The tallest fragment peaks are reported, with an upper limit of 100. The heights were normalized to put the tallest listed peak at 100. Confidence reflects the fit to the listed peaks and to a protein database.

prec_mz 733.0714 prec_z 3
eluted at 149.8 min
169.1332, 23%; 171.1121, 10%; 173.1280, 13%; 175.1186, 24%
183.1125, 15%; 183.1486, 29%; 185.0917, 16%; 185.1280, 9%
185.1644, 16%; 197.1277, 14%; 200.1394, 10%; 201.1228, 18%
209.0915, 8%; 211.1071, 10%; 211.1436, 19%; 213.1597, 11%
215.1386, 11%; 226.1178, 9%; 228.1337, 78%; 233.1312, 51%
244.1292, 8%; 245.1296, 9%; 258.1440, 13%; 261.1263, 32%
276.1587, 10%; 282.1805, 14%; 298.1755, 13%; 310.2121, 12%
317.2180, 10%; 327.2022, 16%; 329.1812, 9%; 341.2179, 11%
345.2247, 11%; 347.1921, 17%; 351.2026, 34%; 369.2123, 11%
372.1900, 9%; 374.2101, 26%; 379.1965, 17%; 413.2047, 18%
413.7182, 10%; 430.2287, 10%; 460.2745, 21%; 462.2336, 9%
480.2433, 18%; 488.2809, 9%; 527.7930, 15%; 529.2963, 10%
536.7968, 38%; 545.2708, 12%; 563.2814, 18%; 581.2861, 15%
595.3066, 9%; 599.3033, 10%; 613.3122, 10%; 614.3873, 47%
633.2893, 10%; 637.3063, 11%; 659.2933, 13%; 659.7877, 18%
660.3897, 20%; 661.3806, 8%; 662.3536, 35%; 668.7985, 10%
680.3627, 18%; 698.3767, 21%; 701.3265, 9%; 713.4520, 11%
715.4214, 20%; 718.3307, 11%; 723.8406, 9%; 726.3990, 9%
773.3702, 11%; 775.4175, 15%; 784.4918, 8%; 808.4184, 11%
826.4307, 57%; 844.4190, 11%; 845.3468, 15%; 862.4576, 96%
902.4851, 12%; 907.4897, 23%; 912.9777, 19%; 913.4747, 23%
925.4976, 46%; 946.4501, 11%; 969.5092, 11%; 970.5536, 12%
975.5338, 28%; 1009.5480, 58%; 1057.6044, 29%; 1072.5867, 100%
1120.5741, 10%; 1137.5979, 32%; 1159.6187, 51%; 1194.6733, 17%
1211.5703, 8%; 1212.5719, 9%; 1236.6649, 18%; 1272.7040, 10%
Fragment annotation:
y2	276.1587
y3	347.1921
y4	460.2745
y6	660.3897
y7	775.4175
y8	862.4576
y9	975.5338
y10	1072.5867
y10(2+)	536.7968
y11	1159.6187
y12	1272.7040
b6	599.3033
b7	698.3767
b8	826.4307
b9	925.4976
y2-H2O	258.1440
y3-H2O	329.1812
y10-H2O(2+)	527.7930
b2-H2O	209.0915
b4-H2O	379.1965
b5-H2O	480.2433
b6-H2O	581.2861
b7-H2O	680.3627
b8-H2O	808.4184
b9-H2O	907.4897
internal LSP	298.1755
internal VQV	327.2022
internal QVL	341.2179
internal PGIT	369.2123
internal PLSD	413.2047
internal TTVQ	430.2287
Proposed peptides: {"EPGITTVQVLSPLSDSILAEK": "99%"}
Modifications: none
Chemical formula: C97H165N23O34
Error: +1.6 ppm
Protein match: Transmembrane protein 132B (Tmem132b, F7BAB2)
Protein positions: 629-649
Taxon: Mus musculus

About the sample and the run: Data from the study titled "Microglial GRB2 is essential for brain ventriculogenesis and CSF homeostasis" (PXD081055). Organism: Mus musculus. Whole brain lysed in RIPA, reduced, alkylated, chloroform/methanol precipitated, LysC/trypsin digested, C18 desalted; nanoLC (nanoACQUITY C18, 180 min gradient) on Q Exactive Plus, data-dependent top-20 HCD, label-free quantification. Experimental condition: material: whole brain; genotype: microglia-specific Grb2 knockout (Cx3cr1-Cre Grb2 fl/fl); health: hydrocephalus. Proteolysis: trypsin. For these measurements the instrument was Q Exactive Plus and fragmentation was done by HCD.